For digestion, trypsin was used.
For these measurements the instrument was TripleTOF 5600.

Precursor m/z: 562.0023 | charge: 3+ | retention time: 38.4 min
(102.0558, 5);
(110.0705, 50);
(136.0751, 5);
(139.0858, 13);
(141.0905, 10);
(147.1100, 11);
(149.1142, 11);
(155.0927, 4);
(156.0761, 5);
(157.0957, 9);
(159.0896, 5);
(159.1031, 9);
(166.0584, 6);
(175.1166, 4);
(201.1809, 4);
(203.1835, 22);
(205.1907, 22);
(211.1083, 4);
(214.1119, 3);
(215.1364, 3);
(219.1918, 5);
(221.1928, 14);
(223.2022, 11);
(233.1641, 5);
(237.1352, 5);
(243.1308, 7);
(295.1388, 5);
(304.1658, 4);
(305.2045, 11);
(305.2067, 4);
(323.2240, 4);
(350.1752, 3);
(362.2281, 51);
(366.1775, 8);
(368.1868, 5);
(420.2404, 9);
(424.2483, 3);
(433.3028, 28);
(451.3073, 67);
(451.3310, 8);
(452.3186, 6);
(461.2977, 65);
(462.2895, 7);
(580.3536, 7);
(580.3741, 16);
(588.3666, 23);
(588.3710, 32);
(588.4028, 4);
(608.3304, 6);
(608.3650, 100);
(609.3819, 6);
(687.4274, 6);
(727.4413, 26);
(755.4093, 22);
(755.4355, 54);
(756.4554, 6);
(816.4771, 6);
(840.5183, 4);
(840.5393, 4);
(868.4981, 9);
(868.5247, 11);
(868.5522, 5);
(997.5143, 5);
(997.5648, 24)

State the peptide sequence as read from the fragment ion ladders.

Precursor m/z = 562.0023, charge = 3+, neutral mass = 1682.985 Da.

Start at 19.018 (water plus a proton) and follow the y series from the C-terminus:
y1 451.3073: +432.2895 = K(+304.21)
y2 588.3710: +137.0637 = H
y3 687.4274: +99.0564 = V
y4 816.4771: +129.0497 = E
From the last y ion to the whole peptide (MH+): 867.52 = a gap that this step does not resolve

Take a proton (1.007) as the start and read the b series from the N-terminus:
b1 362.2281: +361.2208 = G with the terminal +304.21
b2 461.2977: +99.0696 = V
b3 608.3650: +147.0673 = F
b4 755.4355: +147.0705 = F
b5 868.5247: +113.0892 = L/I
b6 997.5648: +129.0401 = E
From the last b ion to the whole peptide (MH+, less water): 668.42 = a gap that this step does not resolve

The spectrum is assigned to [+304.2054]-GVFFLEVHK[+304.2054], calculated mass 1682.997 Da. Caveat: nothing in these steps tells L from I.

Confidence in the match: 99%
Peak identities:
- y1, 451.3073
- y2, 588.3710
- y3, 687.4274
- y4, 816.4771
- b1, 362.2281
- b2, 461.2977
- b3, 608.3650
- b4, 755.4355
- b5, 868.5247
- b6, 997.5648
- b8-H2O^2, 608.3304
- a2, 433.3028
- a3, 580.3741
- a4, 727.4413
- a5, 840.5183
- int. LE-CO, 215.1364
- int. LE, 243.1308
- int. FF, 295.1388
- immonium H, 110.0705